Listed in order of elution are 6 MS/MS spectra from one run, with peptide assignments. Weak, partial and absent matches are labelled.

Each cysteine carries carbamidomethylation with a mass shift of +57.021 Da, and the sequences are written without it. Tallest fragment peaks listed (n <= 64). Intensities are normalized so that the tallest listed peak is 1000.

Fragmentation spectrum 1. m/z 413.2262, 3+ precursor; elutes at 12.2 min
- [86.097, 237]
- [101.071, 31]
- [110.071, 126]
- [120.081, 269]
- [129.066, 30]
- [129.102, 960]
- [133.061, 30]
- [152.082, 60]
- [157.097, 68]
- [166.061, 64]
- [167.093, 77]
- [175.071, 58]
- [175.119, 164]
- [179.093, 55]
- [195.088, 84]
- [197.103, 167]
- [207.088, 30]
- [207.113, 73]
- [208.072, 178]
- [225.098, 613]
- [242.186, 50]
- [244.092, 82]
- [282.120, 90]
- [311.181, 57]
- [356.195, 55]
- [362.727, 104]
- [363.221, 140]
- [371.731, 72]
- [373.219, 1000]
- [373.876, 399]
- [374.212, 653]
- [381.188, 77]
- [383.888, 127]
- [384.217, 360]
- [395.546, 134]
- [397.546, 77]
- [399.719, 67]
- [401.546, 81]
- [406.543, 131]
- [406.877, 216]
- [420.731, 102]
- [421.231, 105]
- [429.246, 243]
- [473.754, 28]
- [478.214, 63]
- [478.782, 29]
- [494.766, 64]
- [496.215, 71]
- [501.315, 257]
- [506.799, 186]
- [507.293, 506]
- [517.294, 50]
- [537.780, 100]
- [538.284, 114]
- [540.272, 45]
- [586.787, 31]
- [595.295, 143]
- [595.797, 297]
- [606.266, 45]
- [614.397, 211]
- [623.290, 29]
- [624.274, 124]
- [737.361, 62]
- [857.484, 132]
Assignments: 86.097 [imm L/I], 101.071 [imm Q], 110.071 [imm H], 129.102 [internal GV-CO], 157.097 [internal GV], 167.093 [internal HG-CO], 175.119 [y1], 195.088 [internal HG], 197.103 [a2], 207.088 [b2-H2O], 225.098 [b2], 242.186 [internal LK], 244.092 [internal N(+0.98)Q], 282.120 [b3], 356.195 [y3-NH3], 362.727 [y6-H2O²⁺], 363.221 [y6-NH3²⁺], 371.731 [y6²⁺], 373.219 [y3], 381.188 [b4], 384.217 [y10³⁺], 420.731 [y7-NH3²⁺], 421.231 [y7-NH3²⁺+i], 429.246 [y7²⁺], 478.782 [y8²⁺], 496.215 [b5], 501.315 [y4], 507.293 [y9²⁺], 606.266 [b6-H2O], 614.397 [y5], 624.274 [b6], 737.361 [b7], 857.484 [y7]
Possible identities:
- SHGVN(+0.98)QLKPTR: 0.99
Matched intensity: 62%
Order not shown by the fragments: P9-T10

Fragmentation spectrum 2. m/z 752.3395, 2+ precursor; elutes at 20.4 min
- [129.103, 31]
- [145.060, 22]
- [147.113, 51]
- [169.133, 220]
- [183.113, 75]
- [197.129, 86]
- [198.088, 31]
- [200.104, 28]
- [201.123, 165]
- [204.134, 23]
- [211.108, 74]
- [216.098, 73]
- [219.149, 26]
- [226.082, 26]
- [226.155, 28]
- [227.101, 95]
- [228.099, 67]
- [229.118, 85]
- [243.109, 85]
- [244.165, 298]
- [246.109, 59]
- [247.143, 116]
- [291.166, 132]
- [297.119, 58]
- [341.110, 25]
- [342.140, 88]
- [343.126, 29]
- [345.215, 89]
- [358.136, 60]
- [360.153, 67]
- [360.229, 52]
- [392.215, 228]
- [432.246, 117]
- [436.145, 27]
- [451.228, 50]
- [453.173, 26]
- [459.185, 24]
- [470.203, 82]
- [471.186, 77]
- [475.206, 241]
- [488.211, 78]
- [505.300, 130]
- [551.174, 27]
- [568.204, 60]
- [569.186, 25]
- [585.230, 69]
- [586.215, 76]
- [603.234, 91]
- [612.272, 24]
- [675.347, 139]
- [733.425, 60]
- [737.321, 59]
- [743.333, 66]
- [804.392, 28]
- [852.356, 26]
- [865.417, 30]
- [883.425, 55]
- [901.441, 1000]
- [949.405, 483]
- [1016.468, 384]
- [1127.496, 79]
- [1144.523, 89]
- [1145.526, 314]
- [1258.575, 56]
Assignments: 129.103 [y1-H2O], 145.060 [b2], 147.113 [y1], 198.088 [internal TN-H2O], 216.098 [internal TN], 226.155 [y2-H2O], 227.101 [internal PE], 228.099 [b3-H2O], 243.109 [internal NQ], 244.165 [y2], 246.109 [b3], 342.140 [b4-H2O], 343.126 [b4-NH3], 345.215 [y3], 358.136 [internal NQD], 360.153 [b4], 432.246 [y4], 451.228 [y8²⁺], 459.185 [internal TNQD], 470.203 [b5-H2O], 471.186 [b5-NH3], 488.211 [b5], 585.230 [b6-H2O], 586.215 [b6-NH3], 603.234 [b6], 675.347 [y6], 743.333 [prec-H2O²⁺], 804.392 [y7], 883.425 [y8-H2O], 901.441 [y8], 1016.468 [y9], 1127.496 [y10-NH3], 1144.523 [y10], 1258.575 [y11]
Possible identities:
- SGTNQDPEGWSTPK: 0.99
Matched intensity: 56%
Order not shown by the fragments: S1-G2, G9-W10

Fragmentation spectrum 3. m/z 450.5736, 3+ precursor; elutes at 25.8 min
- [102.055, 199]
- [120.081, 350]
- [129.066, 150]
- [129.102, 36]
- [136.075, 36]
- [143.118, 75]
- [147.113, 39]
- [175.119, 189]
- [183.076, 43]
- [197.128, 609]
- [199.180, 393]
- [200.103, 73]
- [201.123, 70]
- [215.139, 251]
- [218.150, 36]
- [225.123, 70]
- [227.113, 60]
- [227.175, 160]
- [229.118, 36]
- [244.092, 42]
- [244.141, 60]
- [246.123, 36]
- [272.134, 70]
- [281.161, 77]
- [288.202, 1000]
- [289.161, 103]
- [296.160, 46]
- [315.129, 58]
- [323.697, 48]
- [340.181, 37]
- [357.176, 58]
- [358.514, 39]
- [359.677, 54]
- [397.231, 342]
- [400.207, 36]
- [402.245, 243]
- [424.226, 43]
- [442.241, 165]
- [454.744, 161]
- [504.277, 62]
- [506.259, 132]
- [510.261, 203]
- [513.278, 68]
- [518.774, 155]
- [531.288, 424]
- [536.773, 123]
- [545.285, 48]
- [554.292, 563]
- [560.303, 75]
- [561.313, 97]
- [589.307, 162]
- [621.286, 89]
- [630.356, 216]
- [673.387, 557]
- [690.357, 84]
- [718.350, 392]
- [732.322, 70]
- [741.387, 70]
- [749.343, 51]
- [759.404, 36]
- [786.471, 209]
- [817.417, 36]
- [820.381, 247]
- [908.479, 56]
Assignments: 102.055 [imm E], 120.081 [imm F], 175.119 [y1], 227.113 [b2-NH3], 244.141 [b2], 272.134 [y2-NH3], 289.161 [y2], 357.176 [internal EIN], 359.677 [b6²⁺], 400.207 [b7-H2O²⁺], 402.245 [y3], 424.226 [b4-H2O], 442.241 [b4], 513.278 [y4-H2O], 531.288 [y4], 561.313 [a5], 589.307 [b5], 630.356 [y5], 690.357 [a6], 718.350 [b6], 741.387 [y6-H2O], 759.404 [y6], 817.417 [b7]
Possible identities:
- SRPTFEVEINR via the M+2 peak: 0.99
Matched intensity: 33%
Order not shown by the fragments: S1-R2, P3-T4

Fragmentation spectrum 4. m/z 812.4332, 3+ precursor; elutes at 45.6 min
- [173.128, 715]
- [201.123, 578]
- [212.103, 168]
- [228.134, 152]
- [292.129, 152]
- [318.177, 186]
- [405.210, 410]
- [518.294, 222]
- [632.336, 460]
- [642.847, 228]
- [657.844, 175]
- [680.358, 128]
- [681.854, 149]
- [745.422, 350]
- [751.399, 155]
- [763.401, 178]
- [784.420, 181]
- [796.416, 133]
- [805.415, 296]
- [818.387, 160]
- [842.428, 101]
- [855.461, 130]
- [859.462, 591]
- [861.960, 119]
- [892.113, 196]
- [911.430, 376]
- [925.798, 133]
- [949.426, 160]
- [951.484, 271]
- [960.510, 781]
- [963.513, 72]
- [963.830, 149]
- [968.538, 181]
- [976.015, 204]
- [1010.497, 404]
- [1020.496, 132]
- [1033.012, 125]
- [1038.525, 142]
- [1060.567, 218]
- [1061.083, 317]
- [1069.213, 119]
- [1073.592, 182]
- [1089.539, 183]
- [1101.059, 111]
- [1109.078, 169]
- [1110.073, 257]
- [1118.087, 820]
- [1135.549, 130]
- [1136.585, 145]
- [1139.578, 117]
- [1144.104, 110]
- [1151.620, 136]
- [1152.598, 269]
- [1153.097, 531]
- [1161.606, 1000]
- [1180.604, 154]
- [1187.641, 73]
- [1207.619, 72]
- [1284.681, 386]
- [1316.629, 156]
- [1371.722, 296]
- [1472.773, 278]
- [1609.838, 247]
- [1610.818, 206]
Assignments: 173.128 [a2], 201.123 [b2], 212.103 [internal PN], 228.134 [internal NL], 318.177 [y3], 405.210 [y4], 518.294 [y5], 632.336 [y6], 642.847 [y12²⁺], 681.854 [b13²⁺], 745.422 [y7], 796.416 [y15-H2O²⁺], 805.415 [y15²⁺], 842.428 [y8-NH3], 859.462 [y8], 861.960 [y16²⁺], 960.510 [y9], 963.513 [b9], 976.015 [y18²⁺], 1073.592 [y10], 1109.078 [y21-H2O²⁺], 1118.087 [y21²⁺], 1136.585 [b22-NH3²⁺], 1151.620 [b11], 1152.598 [y22-H2O²⁺], 1153.097 [y22-NH3²⁺], 1161.606 [y22²⁺], 1187.641 [y11], 1284.681 [y12], 1371.722 [y13], 1472.773 [y14], 1609.838 [y15]
Possible identities:
- ISNGLN(+0.98)LLHTSPNLTNLNLSGNK: 0.55
- ISN(+0.98)GLNLLHTSPNLTNLNLSGNK: 0.40

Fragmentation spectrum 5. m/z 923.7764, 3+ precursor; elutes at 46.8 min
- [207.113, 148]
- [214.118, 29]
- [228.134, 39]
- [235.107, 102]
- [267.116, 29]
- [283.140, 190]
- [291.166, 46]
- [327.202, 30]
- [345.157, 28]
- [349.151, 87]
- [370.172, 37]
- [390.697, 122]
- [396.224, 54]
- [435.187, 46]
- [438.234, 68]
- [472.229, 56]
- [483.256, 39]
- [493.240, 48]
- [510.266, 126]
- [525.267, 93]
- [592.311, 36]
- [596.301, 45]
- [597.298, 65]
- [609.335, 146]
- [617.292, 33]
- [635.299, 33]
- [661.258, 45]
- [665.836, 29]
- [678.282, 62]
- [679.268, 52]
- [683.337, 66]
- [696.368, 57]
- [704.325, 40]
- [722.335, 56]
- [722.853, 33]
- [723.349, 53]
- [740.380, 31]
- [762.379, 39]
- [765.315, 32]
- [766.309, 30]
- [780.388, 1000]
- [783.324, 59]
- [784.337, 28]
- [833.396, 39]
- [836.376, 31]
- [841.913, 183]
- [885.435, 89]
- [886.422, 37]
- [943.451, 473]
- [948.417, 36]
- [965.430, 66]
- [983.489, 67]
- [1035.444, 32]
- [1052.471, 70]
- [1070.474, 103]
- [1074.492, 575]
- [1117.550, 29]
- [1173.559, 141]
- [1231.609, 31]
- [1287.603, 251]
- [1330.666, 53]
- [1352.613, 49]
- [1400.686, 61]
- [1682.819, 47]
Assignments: 207.113 [a2], 214.118 [internal NV], 228.134 [internal IN], 235.107 [b2], 291.166 [y3], 327.202 [internal INV], 345.157 [internal NVM], 349.151 [b3], 390.697 [y8²⁺], 435.187 [internal PSYS], 438.234 [y4], 472.229 [y9²⁺], 525.267 [y5], 596.301 [y6], 635.299 [y12-H2O²⁺], 678.282 [b6-H2O], 679.268 [b6-NH3], 683.337 [y7], 762.379 [y8-H2O], 765.315 [b7-H2O], 766.309 [b7-NH3], 780.388 [y8], 783.324 [b7], 943.451 [y9], 965.430 [b9-H2O], 1052.471 [b10-H2O], 1070.474 [b10], 1074.492 [y10], 1173.559 [y11], 1287.603 [y12], 1400.686 [y13]
Possible identities:
- SFNPSYSSLSP(+15.99)GQINVMYPSASFGSK via the M+1 peak: 0.90
Matched intensity: 68%
Order not shown by the fragments: S1-F2, P4-S7, S8-S10, P11-Q13, G24-K26

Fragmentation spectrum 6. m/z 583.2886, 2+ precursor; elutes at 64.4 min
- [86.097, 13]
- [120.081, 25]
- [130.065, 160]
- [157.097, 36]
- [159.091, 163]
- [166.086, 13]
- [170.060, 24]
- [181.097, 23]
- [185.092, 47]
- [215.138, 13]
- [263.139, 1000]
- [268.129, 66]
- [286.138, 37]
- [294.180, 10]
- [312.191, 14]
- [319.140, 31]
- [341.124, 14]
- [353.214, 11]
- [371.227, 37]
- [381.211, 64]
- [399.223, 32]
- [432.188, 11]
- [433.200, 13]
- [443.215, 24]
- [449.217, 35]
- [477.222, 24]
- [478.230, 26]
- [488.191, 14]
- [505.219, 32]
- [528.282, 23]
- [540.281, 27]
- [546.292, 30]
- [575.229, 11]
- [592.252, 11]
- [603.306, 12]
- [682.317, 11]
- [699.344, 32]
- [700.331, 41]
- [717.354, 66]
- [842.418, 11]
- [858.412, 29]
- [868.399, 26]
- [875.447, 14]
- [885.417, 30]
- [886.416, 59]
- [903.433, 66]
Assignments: 86.097 [imm L/I], 120.081 [imm F], 157.097 [a2], 159.091 [imm W], 166.086 [y1], 185.092 [b2], 215.138 [internal TI], 263.139 [y2], 268.129 [b3-H2O], 286.138 [b3], 294.180 [internal PTI-H2O], 312.191 [internal PTI], 319.140 [internal FGN], 371.227 [a4], 381.211 [b4-H2O], 399.223 [b4], 449.217 [y3], 505.219 [internal FGNW], 528.282 [b5-H2O], 546.292 [b5], 603.306 [b6], 699.344 [b7-H2O], 700.331 [b7-NH3], 717.354 [b7], 885.417 [b8-H2O], 886.416 [b8-NH3], 903.433 [b8]
Possible identities:
- SPTIFGNWPF: 0.99
Matched intensity: 81%
Order not shown by the fragments: S1-P2

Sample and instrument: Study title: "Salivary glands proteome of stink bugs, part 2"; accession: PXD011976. In terms of species, the sample is from Nezara viridula. Salivary gland proteomes of two phytophagous stink bugs, the invasive brown marmorated stink bug and the native southern green stink bug, were characterised by LC-MS/MS to compare salivary protein functions relevant to plant-insect interactions. This part of the dataset holds the southern green stink bug sample. Sample conditions: material: salivary glands; sex and stage: mature female; extract: soluble protein extract, trypsin digest. Proteins were cut into peptides with trypsin. Measurements were performed with Q Exactive Plus as the instrument.